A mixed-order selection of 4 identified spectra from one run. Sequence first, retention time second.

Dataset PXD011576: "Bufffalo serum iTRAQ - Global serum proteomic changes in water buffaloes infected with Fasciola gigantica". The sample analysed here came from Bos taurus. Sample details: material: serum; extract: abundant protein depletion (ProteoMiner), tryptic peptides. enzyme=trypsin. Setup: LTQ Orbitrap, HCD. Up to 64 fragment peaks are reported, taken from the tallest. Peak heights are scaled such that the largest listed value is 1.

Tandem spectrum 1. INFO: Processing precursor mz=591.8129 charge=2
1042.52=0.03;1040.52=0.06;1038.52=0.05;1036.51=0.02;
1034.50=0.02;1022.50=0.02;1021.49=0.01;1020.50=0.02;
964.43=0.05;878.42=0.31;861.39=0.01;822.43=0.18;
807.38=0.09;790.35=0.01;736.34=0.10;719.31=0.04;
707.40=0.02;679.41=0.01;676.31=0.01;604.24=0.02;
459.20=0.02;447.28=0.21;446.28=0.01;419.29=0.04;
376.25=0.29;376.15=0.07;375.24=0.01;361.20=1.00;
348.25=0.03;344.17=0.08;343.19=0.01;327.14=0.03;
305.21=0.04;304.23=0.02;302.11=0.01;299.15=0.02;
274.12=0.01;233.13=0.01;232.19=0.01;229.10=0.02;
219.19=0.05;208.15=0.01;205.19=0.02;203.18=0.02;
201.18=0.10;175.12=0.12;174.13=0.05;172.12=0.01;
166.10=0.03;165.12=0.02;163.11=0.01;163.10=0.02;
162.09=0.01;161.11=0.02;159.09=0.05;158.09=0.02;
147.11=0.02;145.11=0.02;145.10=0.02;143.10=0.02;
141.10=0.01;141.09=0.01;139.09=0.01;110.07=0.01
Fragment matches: 175.12 is y1; 361.20 is y2; 736.34 is y5; 807.38 is y6; 376.25 is b1; 447.28 is b2; 707.40 is b4; 822.43 is b5; 158.09 is y1-NH3; 343.19 is y2-H2O; 344.17 is y2-NH3; 459.20 is y3-NH3; 719.31 is y5-NH3; 790.35 is y6-NH3; 348.25 is a1; 419.29 is a2; 679.41 is a4; 274.12 is int DW-CO; 302.11 is int DW; 159.09 is immonium W; 305.21 is tag ion
Top hit: (itraq8)-AAPYDWR - 95%
RT (min): 34.9

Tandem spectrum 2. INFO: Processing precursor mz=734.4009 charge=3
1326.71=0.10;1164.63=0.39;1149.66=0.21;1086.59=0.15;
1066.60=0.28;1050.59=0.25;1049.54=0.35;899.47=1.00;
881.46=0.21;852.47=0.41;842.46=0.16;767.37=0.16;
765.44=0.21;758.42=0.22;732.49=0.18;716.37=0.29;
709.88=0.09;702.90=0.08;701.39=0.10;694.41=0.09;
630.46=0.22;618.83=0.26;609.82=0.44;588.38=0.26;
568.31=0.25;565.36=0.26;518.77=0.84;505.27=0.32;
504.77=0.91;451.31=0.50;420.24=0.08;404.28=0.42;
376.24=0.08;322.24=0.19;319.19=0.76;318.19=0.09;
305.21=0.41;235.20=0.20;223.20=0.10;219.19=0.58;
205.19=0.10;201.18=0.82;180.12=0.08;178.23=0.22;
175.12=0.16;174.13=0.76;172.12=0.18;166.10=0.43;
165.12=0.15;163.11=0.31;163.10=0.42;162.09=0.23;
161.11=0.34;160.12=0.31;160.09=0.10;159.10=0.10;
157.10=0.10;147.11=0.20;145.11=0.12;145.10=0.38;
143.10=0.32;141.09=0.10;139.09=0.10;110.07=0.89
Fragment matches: 451.31 is y1; 565.36 is y2; 694.41 is y3; 765.44 is y4; 852.47 is y5; 1066.60 is y7; 404.28 is b1; 842.46 is b5; 899.47 is b6; 518.77 is b7^2; 568.31 is b8^2; 618.83 is b9^2; 758.42 is y12-H2O^2; 881.46 is b6-H2O; 609.82 is b9-H2O^2; 709.88 is b11-H2O^2; 110.07 is immonium H
Top hit: (itraq8)-VTYSSGHVTLSAENK(itraq8) - 99%
RT (min): 36.0

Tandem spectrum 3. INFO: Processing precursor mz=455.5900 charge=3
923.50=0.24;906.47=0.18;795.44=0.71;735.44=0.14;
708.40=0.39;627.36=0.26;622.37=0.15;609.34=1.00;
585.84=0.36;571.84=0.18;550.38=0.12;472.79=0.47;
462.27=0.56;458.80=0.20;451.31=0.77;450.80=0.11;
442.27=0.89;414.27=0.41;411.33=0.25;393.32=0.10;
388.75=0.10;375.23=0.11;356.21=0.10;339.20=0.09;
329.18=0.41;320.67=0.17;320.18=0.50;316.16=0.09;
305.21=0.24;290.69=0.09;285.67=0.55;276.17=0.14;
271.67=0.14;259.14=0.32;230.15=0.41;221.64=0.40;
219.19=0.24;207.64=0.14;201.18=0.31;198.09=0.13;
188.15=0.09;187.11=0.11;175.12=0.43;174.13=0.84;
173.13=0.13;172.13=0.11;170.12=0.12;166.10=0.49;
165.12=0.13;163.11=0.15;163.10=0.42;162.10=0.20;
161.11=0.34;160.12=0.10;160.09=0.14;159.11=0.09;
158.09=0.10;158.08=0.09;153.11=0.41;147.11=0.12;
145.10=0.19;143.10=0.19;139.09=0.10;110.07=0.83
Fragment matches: 175.12 is y1; 276.17 is y2; 375.23 is y3; 462.27 is y4; 609.34 is y5; 708.40 is y6; 795.44 is y7; 923.50 is y8; 442.27 is b1; 221.64 is b1^2; 285.67 is b2^2; 329.18 is b3^2; 158.09 is y1-NH3; 259.14 is y2-NH3; 906.47 is y8-NH3; 320.18 is b3-H2O^2; 320.67 is b3-NH3^2; 414.27 is a1; 159.11 is int SV-CO; 187.11 is int SV; 110.07 is immonium H; 305.21 is tag ion
Top hit: (itraq8)-HQSVFSVTR - 99%
RT (min): 34.4

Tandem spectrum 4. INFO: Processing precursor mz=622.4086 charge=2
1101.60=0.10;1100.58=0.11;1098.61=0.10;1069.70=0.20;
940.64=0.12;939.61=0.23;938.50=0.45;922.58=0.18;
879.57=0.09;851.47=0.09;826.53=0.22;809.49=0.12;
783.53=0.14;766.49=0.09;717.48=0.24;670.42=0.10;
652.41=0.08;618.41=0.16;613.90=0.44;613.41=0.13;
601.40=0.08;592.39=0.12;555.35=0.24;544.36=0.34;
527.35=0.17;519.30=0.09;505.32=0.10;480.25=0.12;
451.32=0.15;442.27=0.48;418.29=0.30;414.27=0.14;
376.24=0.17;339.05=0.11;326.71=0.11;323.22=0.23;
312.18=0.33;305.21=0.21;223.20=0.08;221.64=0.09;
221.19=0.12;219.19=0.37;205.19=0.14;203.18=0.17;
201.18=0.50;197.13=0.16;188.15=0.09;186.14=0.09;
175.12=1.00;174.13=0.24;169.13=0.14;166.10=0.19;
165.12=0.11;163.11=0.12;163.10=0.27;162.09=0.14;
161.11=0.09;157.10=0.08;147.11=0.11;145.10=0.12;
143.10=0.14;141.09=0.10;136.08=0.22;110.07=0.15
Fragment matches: 175.12 is y1; 826.53 is y7; 418.29 is b1; 505.32 is b2; 618.41 is b3; 717.48 is b4; 1069.70 is b7; 613.41 is prec-H2O^2; 613.90 is prec-NH3^2; 305.21 is tag ion
Top hit: (itraq8)-LSIVPVRR - 90%
RT (min): 41.0